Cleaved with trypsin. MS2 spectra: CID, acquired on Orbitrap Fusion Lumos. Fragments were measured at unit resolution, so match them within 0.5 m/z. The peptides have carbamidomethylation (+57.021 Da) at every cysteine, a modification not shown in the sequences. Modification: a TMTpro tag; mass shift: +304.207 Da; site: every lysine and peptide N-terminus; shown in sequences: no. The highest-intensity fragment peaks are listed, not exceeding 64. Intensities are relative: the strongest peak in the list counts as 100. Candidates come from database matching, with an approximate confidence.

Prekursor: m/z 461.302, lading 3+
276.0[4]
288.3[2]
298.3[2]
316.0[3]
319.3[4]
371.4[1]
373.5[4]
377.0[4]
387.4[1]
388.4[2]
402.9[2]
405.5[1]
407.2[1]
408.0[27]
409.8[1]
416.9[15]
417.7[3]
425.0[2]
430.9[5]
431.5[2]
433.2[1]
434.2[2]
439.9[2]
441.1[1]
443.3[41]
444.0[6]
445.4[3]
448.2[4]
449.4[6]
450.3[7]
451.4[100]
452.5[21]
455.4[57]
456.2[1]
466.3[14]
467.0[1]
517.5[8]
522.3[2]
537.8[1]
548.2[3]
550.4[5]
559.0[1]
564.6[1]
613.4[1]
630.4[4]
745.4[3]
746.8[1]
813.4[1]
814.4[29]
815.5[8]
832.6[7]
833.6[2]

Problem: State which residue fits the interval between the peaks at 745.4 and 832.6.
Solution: The observed gap, 87.2, agrees with the residue mass of serine (S), 87.0.

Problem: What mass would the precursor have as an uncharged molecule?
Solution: With 1.00728 as the proton mass, (m/z − 1.00728) × 3 = 1380.884 Da.

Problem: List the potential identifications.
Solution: LVLDSVK
Match confidence: 0.90
Other possibilities: LIVDSVK (confidence 0.05)

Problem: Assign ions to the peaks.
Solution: 451.4: y1; 550.4: y2; 319.3: y3^2+; 377.0: y4^2+; 517.5: b2; 630.4: b3; 745.4: b4; 373.5: b4^2+; 832.6: b5; 416.9: b5^2+; 466.3: b6^2+; 814.4: b5-H2O; 408.0: b5-H2O^2+; 455.4: precursor-H2O^3+; 452.5: y1 iso1; 815.5: b5-H2O iso1; 833.6: b5 iso1

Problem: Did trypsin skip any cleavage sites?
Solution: No missed sites.